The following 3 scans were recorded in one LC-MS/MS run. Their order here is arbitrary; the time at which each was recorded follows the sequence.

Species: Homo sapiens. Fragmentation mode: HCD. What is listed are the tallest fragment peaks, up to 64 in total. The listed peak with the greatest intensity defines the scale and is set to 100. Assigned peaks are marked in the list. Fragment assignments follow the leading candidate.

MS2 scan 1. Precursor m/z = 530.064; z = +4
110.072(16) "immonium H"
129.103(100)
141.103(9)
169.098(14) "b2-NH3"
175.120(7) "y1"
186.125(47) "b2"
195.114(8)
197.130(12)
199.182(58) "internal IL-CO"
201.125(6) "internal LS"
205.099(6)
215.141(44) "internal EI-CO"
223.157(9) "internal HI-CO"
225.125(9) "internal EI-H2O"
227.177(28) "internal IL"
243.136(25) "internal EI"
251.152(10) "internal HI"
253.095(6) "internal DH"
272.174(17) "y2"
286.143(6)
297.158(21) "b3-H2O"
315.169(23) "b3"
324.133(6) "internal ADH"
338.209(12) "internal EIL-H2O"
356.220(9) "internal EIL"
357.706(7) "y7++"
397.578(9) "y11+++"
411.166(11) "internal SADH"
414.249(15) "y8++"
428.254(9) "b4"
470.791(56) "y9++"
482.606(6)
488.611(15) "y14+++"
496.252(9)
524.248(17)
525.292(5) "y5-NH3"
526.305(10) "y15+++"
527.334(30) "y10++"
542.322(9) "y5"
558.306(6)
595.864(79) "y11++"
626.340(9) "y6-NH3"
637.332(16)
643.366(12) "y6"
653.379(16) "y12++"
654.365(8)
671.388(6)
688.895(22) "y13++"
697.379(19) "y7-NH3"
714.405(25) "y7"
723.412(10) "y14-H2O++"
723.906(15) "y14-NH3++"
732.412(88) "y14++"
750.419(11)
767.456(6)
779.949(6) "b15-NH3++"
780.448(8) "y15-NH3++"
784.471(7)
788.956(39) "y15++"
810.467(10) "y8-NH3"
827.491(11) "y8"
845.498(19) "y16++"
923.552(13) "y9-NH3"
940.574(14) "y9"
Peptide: GKEILLSADHIIIATGGRPR
Confidence: 0.99
Elution time: 40.1 minutes

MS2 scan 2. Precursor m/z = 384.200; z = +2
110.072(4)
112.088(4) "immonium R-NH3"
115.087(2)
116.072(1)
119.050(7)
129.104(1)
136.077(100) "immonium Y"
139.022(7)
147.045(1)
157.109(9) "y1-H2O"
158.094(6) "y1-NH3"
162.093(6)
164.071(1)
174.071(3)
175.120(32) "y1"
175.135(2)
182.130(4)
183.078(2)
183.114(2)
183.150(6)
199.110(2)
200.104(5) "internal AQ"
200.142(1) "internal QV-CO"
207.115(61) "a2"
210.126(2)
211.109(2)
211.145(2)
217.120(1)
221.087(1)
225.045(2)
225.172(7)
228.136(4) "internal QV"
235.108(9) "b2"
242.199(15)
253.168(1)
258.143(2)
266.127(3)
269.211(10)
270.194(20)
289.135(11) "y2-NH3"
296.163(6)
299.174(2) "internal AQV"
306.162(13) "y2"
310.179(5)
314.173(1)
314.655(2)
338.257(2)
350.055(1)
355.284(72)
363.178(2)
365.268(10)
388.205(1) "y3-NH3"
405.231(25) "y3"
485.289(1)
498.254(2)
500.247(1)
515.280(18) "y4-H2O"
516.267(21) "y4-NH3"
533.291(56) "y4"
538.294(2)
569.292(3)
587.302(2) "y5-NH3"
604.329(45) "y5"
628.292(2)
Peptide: YAQVMR
Confidence: 0.99
Elution time: 22.5 minutes

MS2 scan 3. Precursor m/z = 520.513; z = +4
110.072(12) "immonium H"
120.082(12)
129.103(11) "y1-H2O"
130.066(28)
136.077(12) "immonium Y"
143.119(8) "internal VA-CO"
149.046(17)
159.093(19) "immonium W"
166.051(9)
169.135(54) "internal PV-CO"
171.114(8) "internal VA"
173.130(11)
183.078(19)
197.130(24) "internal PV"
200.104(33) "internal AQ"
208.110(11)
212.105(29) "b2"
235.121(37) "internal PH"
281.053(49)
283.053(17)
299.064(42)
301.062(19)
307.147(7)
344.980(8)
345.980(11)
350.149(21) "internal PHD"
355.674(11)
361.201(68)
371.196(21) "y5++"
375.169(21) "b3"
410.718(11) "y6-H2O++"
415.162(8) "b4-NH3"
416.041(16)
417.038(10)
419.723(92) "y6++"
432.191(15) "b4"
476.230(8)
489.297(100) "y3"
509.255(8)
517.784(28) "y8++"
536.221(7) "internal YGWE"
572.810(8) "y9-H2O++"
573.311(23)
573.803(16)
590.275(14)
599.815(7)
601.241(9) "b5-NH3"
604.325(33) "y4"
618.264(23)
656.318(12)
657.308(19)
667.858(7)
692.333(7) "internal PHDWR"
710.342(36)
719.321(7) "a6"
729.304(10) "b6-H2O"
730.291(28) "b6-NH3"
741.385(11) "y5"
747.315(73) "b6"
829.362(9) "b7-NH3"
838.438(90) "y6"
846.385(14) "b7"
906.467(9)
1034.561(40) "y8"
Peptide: PNYGWEVAQPVPHDWRK
Confidence: 0.99
Elution time: 38.3 minutes